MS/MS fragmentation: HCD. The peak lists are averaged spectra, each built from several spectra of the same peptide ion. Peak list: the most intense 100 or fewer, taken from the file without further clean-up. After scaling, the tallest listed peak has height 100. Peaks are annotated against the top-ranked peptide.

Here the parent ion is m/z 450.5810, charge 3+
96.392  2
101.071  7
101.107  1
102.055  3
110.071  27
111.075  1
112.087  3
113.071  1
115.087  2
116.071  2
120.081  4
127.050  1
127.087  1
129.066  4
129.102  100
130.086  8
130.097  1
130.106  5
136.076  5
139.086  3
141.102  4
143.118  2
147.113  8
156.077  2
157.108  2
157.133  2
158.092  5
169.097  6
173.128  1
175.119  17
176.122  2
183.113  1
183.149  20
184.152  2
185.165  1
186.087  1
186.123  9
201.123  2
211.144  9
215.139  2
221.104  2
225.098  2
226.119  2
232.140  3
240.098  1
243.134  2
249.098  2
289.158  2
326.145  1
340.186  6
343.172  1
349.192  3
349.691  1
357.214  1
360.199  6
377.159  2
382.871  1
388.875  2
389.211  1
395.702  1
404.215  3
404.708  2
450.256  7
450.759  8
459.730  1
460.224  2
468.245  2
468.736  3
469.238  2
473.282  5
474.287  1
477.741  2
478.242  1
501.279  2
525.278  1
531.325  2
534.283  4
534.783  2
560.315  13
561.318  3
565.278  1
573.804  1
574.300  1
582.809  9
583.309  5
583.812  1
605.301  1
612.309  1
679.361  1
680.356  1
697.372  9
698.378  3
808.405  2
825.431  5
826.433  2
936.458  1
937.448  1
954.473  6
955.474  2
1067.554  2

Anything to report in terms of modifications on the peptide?
No.

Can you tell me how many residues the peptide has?
Number of residues: 12.

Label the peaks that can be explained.
175.12 y1 +R | 360.20 y3 +GQ | 473.28 y4 +L | 560.32 y5 +S | 697.37 y6 +H | 349.19 y6^2 | 825.43 y7 +Q | 954.47 y8 +E | 477.74 y8^2 | 1067.55 y9 +L | 534.28 y9^2 | 582.81 y10^2 +P | 388.88 y10^3 | 186.12 b2 +GK | 157.11 y1-H2O | 158.09 y1-NH3 | 343.17 y3-NH3 | 679.36 y6-H2O | 340.19 y6-H2O^2 | 808.41 y7-NH3 | 404.22 y7-H2O^2 | 404.71 y7-NH3^2 | 936.46 y8-H2O | 937.45 y8-NH3 | 468.74 y8-H2O^2 | 525.28 y9-H2O^2 | 573.80 y10-H2O^2 | 574.30 y10-NH3^2 | 169.10 b2-NH3 | 468.25 internal PLEQ | 605.30 internal PLEQH | 101.07 imm Q | 101.11 imm K | 102.06 imm E | 110.07 imm H | 112.09 imm R-NH3 | 111.08 imm H 13C | 176.12 y1 13C | 349.69 y6^2 13C | 389.21 y10^3 13C | 469.24 y8-H2O^2 13C | 474.29 y4 13C | 478.24 y8^2 13C | 534.78 y9^2 13C | 561.32 y5 13C | 583.31 y10^2 13C | 583.81 y10^2 13C2 | 698.38 y6 13C | 826.43 y7 13C | 955.47 y8 13C

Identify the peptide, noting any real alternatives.
1. GKPLEQHSLGQR - 99%